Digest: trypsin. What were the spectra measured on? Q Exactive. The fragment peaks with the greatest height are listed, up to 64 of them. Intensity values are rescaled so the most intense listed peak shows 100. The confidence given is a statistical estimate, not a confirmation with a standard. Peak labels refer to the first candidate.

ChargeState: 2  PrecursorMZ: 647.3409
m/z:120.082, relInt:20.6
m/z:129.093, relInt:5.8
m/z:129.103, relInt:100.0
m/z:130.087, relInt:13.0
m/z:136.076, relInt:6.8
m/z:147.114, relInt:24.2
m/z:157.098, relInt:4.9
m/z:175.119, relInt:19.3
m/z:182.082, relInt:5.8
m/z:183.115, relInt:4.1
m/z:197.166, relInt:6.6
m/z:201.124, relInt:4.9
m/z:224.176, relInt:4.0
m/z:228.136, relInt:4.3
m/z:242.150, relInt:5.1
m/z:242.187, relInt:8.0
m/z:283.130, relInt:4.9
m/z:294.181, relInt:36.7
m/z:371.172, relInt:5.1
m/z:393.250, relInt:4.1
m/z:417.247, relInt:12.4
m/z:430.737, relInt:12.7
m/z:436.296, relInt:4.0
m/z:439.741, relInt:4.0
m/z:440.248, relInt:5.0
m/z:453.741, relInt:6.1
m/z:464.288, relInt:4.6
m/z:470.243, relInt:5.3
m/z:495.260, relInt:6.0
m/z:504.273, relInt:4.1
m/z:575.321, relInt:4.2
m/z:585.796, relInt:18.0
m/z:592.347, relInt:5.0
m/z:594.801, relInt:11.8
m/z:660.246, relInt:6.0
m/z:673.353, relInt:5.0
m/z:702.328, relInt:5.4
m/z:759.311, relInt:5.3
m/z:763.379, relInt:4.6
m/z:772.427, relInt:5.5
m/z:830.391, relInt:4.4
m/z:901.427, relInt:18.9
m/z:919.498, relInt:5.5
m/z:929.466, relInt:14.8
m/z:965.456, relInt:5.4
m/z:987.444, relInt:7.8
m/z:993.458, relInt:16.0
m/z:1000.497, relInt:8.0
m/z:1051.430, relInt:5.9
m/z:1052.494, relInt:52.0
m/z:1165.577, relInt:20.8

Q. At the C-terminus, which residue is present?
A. Lysine [K].

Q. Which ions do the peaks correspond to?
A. 147.11 y1; 294.18 y2; 393.25 y3; 464.29 y4; 592.35 y5; 965.46 y8; 1052.49 y9; 1165.58 y10; 242.19 b2; 702.33 b6; 830.39 b7; 901.43 b8; 1000.50 b9; 129.10 y1-H2O; 130.09 y1-NH3; 575.32 y5-NH3; 224.18 b2-H2O; 440.25 b4-H2O; 183.12 internal LS-H2O; 201.12 internal LS; 120.08 imm F

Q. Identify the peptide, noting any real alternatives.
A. KLSEEDQAVFK
Posterior probability: 99%
Not ruled out: none close

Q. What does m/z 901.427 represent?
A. m/z 901.427 is identified as b8, representing the first 8 residues (KLSEEDQA), charge 1+.